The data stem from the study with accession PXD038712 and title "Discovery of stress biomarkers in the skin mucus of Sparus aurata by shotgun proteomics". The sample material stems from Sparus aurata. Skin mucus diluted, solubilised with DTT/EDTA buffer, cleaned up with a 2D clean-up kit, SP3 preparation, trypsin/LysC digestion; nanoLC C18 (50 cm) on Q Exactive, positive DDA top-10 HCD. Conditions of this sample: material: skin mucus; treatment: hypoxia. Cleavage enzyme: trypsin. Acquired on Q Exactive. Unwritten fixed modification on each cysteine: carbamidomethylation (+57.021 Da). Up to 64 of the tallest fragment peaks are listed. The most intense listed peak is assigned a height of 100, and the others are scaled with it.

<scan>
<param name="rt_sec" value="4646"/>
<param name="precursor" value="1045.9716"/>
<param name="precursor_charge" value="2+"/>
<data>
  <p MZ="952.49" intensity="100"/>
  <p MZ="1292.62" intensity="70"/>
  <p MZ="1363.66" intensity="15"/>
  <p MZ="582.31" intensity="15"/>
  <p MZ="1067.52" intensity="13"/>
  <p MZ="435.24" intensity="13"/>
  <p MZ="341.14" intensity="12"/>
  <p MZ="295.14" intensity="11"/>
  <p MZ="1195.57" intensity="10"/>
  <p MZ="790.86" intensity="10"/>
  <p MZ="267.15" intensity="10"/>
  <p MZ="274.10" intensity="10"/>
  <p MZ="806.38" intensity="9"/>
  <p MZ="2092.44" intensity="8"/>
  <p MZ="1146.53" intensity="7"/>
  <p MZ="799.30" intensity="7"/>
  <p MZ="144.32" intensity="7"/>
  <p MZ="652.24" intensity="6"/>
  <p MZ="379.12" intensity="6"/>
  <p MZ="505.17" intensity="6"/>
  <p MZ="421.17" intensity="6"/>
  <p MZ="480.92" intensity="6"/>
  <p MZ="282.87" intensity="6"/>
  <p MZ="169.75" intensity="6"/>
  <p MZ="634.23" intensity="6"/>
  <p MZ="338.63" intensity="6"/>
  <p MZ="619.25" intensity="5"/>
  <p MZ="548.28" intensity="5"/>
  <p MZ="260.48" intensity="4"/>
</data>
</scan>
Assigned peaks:
ion	m/z
a2	267.15
int SEG	274.10
b2	295.14
int PGAD	341.14
int FSEG	421.17
y3	435.24
y4	582.31
y15^2	790.86
b7	799.30
y8	952.49
y9	1067.52
y11	1195.57
y12	1292.62
y13	1363.66
Best match: FFSEGCAPGADPSSVFCKK
Reliability: 0.99
Modified residues: only the fixed ones | Explained intensity: 76% | Neutral mass: 2089.929 Da | Order not fixed by the main ion series: S3-E4, G5-C6, G9-A10, P12-V15, C17-K19